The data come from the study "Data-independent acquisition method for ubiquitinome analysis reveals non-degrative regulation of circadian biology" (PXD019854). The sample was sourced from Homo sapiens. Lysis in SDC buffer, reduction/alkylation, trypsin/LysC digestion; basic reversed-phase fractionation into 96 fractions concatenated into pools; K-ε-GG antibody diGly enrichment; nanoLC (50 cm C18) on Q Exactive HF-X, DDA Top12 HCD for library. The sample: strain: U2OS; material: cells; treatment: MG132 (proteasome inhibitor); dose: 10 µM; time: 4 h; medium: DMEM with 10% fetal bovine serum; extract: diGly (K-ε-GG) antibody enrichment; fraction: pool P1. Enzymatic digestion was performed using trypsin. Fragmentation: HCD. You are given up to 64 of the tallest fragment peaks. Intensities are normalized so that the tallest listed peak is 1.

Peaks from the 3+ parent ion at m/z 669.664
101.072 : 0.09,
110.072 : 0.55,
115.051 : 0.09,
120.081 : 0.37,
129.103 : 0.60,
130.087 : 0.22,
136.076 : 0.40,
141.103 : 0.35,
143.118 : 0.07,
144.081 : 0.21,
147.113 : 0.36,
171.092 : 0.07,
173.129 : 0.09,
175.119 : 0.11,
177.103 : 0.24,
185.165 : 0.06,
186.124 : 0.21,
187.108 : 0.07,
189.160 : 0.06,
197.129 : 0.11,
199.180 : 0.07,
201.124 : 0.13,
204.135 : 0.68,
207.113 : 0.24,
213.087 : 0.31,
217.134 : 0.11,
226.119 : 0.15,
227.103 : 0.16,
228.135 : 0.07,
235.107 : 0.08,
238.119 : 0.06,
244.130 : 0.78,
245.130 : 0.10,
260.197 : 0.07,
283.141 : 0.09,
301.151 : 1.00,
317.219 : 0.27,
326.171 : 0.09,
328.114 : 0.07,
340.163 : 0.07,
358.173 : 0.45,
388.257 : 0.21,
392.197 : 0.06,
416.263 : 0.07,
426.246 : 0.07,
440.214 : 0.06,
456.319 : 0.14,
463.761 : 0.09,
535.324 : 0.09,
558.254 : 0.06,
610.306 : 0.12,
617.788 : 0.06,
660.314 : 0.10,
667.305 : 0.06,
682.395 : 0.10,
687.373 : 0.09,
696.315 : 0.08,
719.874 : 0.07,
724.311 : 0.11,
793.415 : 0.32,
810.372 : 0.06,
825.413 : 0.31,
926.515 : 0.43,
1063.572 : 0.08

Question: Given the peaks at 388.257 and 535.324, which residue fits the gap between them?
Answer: Measured gap 147.067 versus residue mass 147.068: a match to phenylalanine (F).

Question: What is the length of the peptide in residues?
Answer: 16 amino acid residues.

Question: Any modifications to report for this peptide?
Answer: Yes - a diglycine remnant of ubiquitin on K1 and oxidation on M7.

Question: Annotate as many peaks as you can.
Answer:
110.072: immonium H
120.081: immonium F
129.103: y1-H2O
130.087: y1-NH3
147.113: y1
186.124: y2-H2O
187.108: y2-NH3
204.135: y2
317.219: y3
326.171: internal PDI
328.114: internal DPD
340.163: b2-H2O
358.173: b2
388.257: y4
392.197: internal PFF
440.214: internal PDIN
463.761: y8 2+
535.324: y5
610.306: internal PFFFA
682.395: y6
724.311: internal PDINM[+15.9949]H
793.415: y14-CH4SO 2+
810.372: b12 2+
825.413: y14 2+
926.515: y8
1063.572: y9

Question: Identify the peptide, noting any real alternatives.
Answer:
1. K[+114.0429]DPDINM[+15.9949]HPFFFALGK (confident)

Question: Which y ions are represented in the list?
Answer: y1, y2, y3, y4, y5, y6, y8, y9 and y14.

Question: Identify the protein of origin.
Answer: Acyl-CoA (8-3)-desaturase (FADS1, O60427), residues 228 to 243.

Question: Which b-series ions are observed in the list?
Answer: b2 and b12.